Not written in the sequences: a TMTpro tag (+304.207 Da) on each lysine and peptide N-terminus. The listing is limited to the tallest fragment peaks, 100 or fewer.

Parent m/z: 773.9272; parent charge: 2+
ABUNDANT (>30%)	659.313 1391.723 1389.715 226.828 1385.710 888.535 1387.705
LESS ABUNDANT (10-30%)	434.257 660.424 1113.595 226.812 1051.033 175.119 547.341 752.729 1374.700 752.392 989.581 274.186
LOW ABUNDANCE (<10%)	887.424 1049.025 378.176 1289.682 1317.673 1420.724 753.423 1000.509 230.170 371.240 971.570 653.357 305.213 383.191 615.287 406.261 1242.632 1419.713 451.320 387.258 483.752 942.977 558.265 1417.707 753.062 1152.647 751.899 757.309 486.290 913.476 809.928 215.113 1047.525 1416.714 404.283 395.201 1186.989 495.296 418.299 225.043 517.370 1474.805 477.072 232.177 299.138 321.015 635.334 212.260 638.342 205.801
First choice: Q(deam)ILLDTYYGR - very strong
Formula: C65[13C]7H112N14[15N]2O21
Calculated mass: 1545.8363 Da
Precursor mass error: +2.3 ppm
Explained intensity: 36%
Residues the ladder does not order: L4-D5, Y8-G9
Assigned peaks: y5 (659.313) | b5 (888.535) | b1 (434.257) | b3 (660.424) | y9 (1113.595) | y1 (175.119) | b2 (547.341) | b6 (989.581) | y7 (887.424) | y3-NH3 (378.176) | y8 (1000.509) | b6-H2O (971.570) | tag ion (305.213) | a1 (406.261) | y4 (558.265) | b7 (1152.647) | y6-NH3 (757.309) | y2-NH3 (215.113) | y3 (395.201)

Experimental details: The protease used was trypsin. Analysis was carried out on Orbitrap Fusion Lumos.